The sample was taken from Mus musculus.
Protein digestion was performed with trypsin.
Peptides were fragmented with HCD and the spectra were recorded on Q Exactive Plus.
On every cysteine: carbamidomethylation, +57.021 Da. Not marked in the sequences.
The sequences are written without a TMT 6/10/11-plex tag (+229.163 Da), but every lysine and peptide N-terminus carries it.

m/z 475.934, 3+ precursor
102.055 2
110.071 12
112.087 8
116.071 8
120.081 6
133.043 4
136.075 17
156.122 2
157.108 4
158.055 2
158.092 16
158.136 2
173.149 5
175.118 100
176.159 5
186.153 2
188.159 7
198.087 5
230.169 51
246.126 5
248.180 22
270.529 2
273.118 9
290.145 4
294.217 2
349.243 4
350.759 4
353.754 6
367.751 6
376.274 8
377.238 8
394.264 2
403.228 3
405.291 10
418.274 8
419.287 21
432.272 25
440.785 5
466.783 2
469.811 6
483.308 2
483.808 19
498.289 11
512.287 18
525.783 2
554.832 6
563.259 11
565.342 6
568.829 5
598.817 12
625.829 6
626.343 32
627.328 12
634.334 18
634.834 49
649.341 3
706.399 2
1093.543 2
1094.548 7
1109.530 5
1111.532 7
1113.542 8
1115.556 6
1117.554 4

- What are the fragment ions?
  175.118 y1 +R, 290.145 y2 +D, 403.228 y3 +L, 563.259 y4 +C, 377.238 b1 +F, 367.751 b2(2+) +K, 432.272 b3(2+) +E, 512.287 b4(2+) +C, 568.829 b5(2+) +L, 626.343 b6(2+) +D, 157.108 y1-H2O, 158.092 y1-NH3, 273.118 y2-NH3, 349.243 a1, 102.055 imm. E, 112.087 imm. R-NH3, 120.081 imm. F, 133.043 imm. C(cam), 230.169 whole tag

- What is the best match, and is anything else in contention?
  - FKECLDR (99%)

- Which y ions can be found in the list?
  y1, y2, y3 and y4.

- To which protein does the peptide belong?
  N-alpha-acetyltransferase 15, NatA auxiliary subunit (Naa15, Q80UM3), residues 306 to 312.

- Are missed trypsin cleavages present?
  Yes, 1; the enzyme did not cut after K2.

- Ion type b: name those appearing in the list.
  b1, b2, b3, b4, b5 and b6.